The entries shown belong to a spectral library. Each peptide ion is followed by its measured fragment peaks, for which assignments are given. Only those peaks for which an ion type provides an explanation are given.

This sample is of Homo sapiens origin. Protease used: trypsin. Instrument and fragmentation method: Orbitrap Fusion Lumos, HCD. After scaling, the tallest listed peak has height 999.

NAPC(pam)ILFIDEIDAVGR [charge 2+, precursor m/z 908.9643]
158.092[103] a2
175.119[97] y1
232.140[108] y2
283.141[90] b3
376.187[137] internal FID
385.191[388] internal PC(pam)I
402.246[172] y4
473.188[84] internal DEID
498.276[217] internal PC(pam)IL
517.275[82] y5
630.354[79] y6
645.344[92] internal PC(pam)ILF
759.400[197] y7
816.428[302] y14++
874.428[497] y8
987.512[556] y9
1134.580[999] y10
1247.661[984] y11
1360.748[432] y12
1534.794[138] y13
1631.840[233] y14
Conf.: 0.90

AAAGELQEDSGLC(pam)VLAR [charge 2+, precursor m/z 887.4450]
143.082[87] b2
175.119[130] y1
187.072[79] internal GE
200.103[42] internal AAG
214.119[64] b3
242.150[89] internal LQ
246.157[144] y2
258.109[298] internal QE
271.141[82] b4
300.156[88] internal GEL
329.147[136] internal AAGE
353.183[34] internal ELQ-H2O
359.241[201] y3
371.194[114] internal ELQ
372.190[108] a5
382.174[82] b5-H2O
400.184[194] b5
458.311[98] y4
485.274[75] a6
495.258[45] b6-H2O
513.269[91] b6
622.311[49] y11-H2O++
632.357[229] y5
641.327[36] b7
745.442[74] y6
770.370[28] b8
802.463[255] y7
889.495[548] y8
986.506[23] y9-H2O
1004.521[630] y9
1115.552[107] y10-H2O
1133.564[999] y10
1243.609[138] y11-H2O
1244.599[319] y11-NH3
1261.622[956] y11
1356.695[24] y12-H2O
1357.682[34] y12-NH3
1374.705[595] y12
1503.745[88] y13
1543.750[24] y14-NH3
1560.768[119] y14
1631.800[40] y15
Conf.: 0.90

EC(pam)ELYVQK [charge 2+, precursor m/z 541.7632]
129.102[722] y1-H2O
130.086[491] y1-NH3
136.076[496] imm(Y)
147.113[999] y1
257.162[161] y2-H2O
258.146[541] y2-NH3
275.172[355] y2
276.103[126] a2
286.087[406] b2-H2O
374.242[427] y3
415.130[532] b3-H2O
528.218[191] b4-H2O
532.757[220] prec-H2O++
537.307[626] y4
650.386[333] y5
761.428[139] y6-H2O
779.436[539] y6
935.474[538] y7-H2O
953.490[124] y7
Conf.: 0.90

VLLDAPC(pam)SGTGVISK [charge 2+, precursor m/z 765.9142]
129.102[35] y1-H2O
147.113[33] y1
185.165[393] a2
199.181[41] internal LL-CO
201.124[24] internal IS
213.160[440] b2
216.135[22] y2-H2O
227.176[42] internal LL
229.119[102] internal LD
234.145[115] y2
244.112[36] internal PC(pam)-CO
258.146[21] internal TGV
272.107[56] internal PC(pam)
300.156[112] internal LDA
326.245[31] b3
342.204[121] internal LLD
347.230[78] y3
371.230[38] internal TGVI
413.241[78] internal LLDA
441.272[82] b4
484.315[44] a5
503.321[64] y5
510.265[328] y10++
512.310[28] b5
545.784[64] y11++
604.368[27] y6
661.390[92] y7
748.421[150] y8
922.468[131] y9
1001.512[53] y10-H2O
1019.521[999] y10
1090.557[252] y11
1187.570[26] y12-H2O
1205.583[316] y12
1300.651[22] y13-H2O
1318.667[178] y13
Conf.: 0.90